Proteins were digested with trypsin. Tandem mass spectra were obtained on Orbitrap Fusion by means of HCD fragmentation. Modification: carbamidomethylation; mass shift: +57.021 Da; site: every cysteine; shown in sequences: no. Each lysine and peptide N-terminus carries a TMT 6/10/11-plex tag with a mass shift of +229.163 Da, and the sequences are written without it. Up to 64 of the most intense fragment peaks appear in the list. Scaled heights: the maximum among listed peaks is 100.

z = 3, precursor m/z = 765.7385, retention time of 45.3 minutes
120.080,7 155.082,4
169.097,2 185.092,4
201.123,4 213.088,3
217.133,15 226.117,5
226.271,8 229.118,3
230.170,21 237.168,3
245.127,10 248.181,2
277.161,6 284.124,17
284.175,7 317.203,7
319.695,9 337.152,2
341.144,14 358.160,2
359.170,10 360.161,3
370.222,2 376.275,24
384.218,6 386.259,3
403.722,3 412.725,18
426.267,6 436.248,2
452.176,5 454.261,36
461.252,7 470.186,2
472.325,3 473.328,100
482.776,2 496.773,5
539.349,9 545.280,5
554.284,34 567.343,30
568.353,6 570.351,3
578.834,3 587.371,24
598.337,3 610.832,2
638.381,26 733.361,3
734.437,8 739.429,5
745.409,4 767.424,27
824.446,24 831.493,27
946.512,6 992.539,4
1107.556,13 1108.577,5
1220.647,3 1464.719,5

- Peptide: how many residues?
  A total of 17 residues.

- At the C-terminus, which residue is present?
  Lysine (K).

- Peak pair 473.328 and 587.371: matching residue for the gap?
  gap=114.043; residue=asparagine (N); residue mass=114.043

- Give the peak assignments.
  376.28 y1
473.33 y2
237.17 y2^2+
587.37 y3
734.44 y4
831.49 y5
946.51 y6
317.20 b1
454.26 b2
567.34 b3
284.18 b3^2+
638.38 b4
319.70 b4^2+
767.42 b5
384.22 b5^2+
824.45 b6
412.73 b6^2+
461.25 b7^2+
992.54 b8
496.77 b8^2+
1107.56 b9
554.28 b9^2+
1220.65 b10
610.83 b10^2+
1464.72 b12
570.35 y3-NH3
436.25 b2-H2O
403.72 b6-H2O^2+
545.28 b9-H2O^2+
426.27 a2
539.35 a3
739.43 a5
155.08 int GP
169.10 int PA
185.09 int DP-CO
201.12 int DL-CO
213.09 int DP
217.13 int PF-CO
226.12 int GPA
229.12 int DL
245.13 int PF
284.12 int EGP
341.14 int GPAD
358.16 int DLE
359.17 int PFN
120.08 immonium F
230.17 tag ion

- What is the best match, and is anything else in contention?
  SHIAEGPADLEDPFNPK (0.99)

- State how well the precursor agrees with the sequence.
  Compared with the calculated m/z (765.7389), the error amounts to -0.5 ppm.

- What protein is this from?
  Probable ATP-dependent RNA helicase DDX28 (DDX28, Q9NUL7), residues 307 to 323.